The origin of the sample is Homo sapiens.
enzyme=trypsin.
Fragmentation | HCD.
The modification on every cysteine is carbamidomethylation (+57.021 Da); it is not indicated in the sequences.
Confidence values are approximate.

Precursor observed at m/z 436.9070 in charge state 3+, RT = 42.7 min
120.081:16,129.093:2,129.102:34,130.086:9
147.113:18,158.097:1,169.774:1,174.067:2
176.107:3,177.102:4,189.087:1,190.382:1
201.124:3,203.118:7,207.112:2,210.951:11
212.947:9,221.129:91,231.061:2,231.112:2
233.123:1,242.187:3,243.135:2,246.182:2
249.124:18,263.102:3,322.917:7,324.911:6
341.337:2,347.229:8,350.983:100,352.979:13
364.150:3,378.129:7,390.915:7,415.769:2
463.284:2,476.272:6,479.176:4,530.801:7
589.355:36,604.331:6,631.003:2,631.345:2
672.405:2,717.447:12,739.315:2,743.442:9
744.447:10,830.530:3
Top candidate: TFDDLKIQ(deam)TVK (confident, 99%)
Elemental formula: C59H97N13O20
Monoisotopic mass: 1307.6973 Da
Precursor mass error: +1.4 ppm
Share of listed intensity explained: 59%
Measured neutral mass: 1307.699 Da
Order taken from the database: none
Ions assigned: 120.081 [imm. F], 129.102 [y1-H2O+], 130.086 [y1-NH3+], 147.113 [y1+], 201.124 [int(TV)], 221.129 [a2+], 231.061 [int(DD)], 231.112 [b2-H2O+], 242.187 [int(LK)], 243.135 [int(IQ(deam))], 246.182 [y2+], 249.124 [b2+], 263.102 [int(FD)], 347.229 [y3+], 364.150 [b3+], 378.129 [int(FDD)], 415.769 [y7++], 476.272 [y4+], 479.176 [b4+], 530.801 [y9++], 589.355 [y5+], 604.331 [y10++], 717.447 [y6+], 830.530 [y7+]